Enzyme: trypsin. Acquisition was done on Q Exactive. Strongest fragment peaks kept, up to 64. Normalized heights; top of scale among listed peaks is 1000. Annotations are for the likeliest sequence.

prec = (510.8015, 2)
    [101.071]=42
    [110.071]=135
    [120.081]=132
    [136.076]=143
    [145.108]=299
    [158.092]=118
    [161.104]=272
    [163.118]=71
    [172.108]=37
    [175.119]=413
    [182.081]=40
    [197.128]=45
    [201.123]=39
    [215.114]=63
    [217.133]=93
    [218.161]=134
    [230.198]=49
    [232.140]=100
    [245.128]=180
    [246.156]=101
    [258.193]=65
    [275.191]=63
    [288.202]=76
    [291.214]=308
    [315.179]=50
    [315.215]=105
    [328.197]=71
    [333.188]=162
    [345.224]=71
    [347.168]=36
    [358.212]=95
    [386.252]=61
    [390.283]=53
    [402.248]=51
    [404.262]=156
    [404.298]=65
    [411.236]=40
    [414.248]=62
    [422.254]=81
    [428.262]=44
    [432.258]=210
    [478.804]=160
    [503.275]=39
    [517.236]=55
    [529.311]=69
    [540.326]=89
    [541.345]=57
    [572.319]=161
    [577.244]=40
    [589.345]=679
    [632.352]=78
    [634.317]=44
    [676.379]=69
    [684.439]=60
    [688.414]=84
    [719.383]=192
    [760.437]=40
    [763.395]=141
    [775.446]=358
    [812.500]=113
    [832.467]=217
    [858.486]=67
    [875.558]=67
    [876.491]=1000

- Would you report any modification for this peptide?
  Yes, the following: an iTRAQ 4-plex tag on the N-terminus.

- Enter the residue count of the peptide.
  Residue count: 8.

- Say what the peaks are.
  y1 +R (175.119), y2 +G (232.140), y3 +L (345.224), y5 +PF (589.345), y6 +V (688.414), y7 +S (775.446), b1 +(+144.10)-T (246.156), b2 +S (333.188), b3 +V (432.258), b4 +P (529.311), b5 +F (676.379), y1-NH3 (158.092), y2-NH3 (215.114), y3-NH3 (328.197), y5-NH3 (572.319), b2-H2O (315.179), b3-H2O (414.248), a1 (218.161), a3 (404.262), int(PFL) (358.212), imm. F (120.081), intact tag (145.108)

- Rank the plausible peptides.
  (+144.10)-TSVPFLGR
Assignment confidence: 99%
Alternatives: n/a

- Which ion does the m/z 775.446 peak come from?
  The peak at m/z 775.446 is assigned to y7, which represents the last 7 residues (SVPFLGR), charge 1+.

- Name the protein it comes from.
  Sarcosine dehydrogenase, mitochondrial (Sardh, Q99LB7), residues 804 to 811.